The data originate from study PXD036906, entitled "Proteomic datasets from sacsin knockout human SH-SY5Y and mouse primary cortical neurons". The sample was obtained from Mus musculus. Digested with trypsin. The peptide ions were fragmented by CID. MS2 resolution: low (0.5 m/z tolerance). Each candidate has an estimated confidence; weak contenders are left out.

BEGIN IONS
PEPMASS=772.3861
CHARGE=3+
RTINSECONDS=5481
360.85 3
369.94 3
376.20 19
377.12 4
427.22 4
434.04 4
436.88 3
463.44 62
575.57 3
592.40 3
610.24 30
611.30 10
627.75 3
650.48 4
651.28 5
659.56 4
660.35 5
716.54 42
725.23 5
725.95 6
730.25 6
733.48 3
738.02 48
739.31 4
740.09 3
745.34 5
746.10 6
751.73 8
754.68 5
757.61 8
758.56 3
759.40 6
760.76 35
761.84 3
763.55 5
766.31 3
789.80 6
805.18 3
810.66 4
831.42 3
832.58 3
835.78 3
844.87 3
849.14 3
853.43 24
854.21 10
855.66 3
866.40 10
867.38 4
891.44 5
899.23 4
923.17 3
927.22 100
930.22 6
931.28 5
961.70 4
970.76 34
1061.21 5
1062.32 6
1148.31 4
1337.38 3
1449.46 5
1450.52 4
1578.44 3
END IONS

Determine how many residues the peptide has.
Residues: 19.

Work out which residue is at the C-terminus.
It is lysine (K).

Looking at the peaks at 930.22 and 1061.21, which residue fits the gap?
Here the gap is 130.99, a match for methionine (M) with its residue mass of 131.04.

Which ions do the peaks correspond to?
y1 = 376.20 | y2 = 463.44 | y3 = 610.24 | y4 = 738.02 | y5 = 866.40 | y9²⁺ = 627.75 | b8 = 831.42 | b9 = 930.22 | b10 = 1061.21 | b11 = 1148.31 | b14 = 1449.46 | b14²⁺ = 725.23 | b16²⁺ = 853.43 | b17²⁺ = 927.22 | b18²⁺ = 970.76 | b14-H2O²⁺ = 716.54 | y1+i = 377.12 | y3+i = 611.30 | y5+i = 867.38 | b14+i = 1450.52

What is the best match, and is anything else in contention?
FPLGGDDEVMSSTLQQFSK(tmt)
Confidence in the match: almost certain
Alternatives: -

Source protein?
DCC-interacting protein 13-alpha (Appl1, Q8K3H0), residues 73 to 91 (other genes whose proteins hold it: 1).

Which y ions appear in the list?
y1, y2, y3, y4, y5 and y9.

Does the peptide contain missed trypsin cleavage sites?
None present.

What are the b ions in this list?
b8, b9, b10, b11, b14, b16, b17 and b18.